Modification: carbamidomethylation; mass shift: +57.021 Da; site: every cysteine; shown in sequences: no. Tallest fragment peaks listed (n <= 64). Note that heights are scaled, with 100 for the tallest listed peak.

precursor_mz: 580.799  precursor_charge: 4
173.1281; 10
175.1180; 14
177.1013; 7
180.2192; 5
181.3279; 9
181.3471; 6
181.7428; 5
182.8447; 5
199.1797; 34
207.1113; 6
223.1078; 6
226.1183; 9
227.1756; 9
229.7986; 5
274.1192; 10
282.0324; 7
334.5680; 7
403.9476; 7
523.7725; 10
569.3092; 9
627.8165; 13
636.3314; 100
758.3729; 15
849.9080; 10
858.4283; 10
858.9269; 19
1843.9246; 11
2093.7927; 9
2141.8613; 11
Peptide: LLSSGFSLEDPQTHSNRIYR (very likely, 90%)
Modifications: none
Intensity explained: 64%
Backbone bonds with an ion: 6 of 19
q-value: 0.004
Source protein: Heat shock protein HSP 90-beta (Hsp90ab1, P11499)
Species: Mus musculus
Cleavage: one end was not made by the enzyme
Peak assignments:
173.1281; 10 <unassigned>
175.1180; 14 <y1>
177.1013; 7 <unassigned>
180.2192; 5 <unassigned>
181.3279; 9 <unassigned>
181.3471; 6 <unassigned>
181.7428; 5 <unassigned>
182.8447; 5 <unassigned>
199.1797; 34 <a2>
207.1113; 6 <unassigned>
223.1078; 6 <unassigned>
226.1183; 9 <internal PQ>
227.1756; 9 <b2>
229.7986; 5 <unassigned>
274.1192; 10 <unassigned>
282.0324; 7 <unassigned>
334.5680; 7 <unassigned>
403.9476; 7 <unassigned>
523.7725; 10 <y8^2>
569.3092; 9 <unassigned>
627.8165; 13 <y10-NH3^2>
636.3314; 100 <y10^2>
758.3729; 15 <y12^2>
849.9080; 10 <y14-NH3^2>
858.4283; 10 <y14^2>
858.9269; 19 <y14^2 iso1>
1843.9246; 11 <unassigned>
2093.7927; 9 <unassigned>
2141.8613; 11 <unassigned>

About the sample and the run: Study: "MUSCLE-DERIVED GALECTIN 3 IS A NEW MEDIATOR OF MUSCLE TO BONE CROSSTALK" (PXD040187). This sample is of Mus musculus origin. Cleaved with trypsin. Which instrument? Q Exactive.